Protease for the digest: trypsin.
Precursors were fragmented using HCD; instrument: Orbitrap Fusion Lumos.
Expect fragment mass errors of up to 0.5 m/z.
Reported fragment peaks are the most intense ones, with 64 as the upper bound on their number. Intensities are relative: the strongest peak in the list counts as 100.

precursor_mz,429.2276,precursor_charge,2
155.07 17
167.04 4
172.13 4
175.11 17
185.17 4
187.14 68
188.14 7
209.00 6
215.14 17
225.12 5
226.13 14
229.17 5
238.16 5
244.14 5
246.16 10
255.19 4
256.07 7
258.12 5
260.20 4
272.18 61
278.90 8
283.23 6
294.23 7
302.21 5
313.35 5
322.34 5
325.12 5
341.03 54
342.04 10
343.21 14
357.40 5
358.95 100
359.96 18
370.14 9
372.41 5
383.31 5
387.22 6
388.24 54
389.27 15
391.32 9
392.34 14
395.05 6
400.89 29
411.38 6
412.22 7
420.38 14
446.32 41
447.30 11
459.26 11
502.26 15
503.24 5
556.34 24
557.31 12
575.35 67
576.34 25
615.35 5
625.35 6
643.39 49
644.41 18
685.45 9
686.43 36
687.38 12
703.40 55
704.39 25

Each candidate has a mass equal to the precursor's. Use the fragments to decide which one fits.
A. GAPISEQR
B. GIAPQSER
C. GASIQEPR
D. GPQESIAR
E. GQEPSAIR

D, sequence GPQESIAR. Totals of matched b and y ions: 4 for A, 5 for B, 3 for C, 10 for D and 6 for E.

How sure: 99%
Fragment matches:
b2 155.07
y1 175.11
y2-NH3 229.17
y2 246.16
a3 255.19
b3 283.23
y7(2+) 400.89
b4 412.22
precursor-H2O(2+) 420.38
y4 446.32
y4 isotope 447.30
y5 575.35
y5 isotope 576.34
y6 703.40
y6 isotope 704.39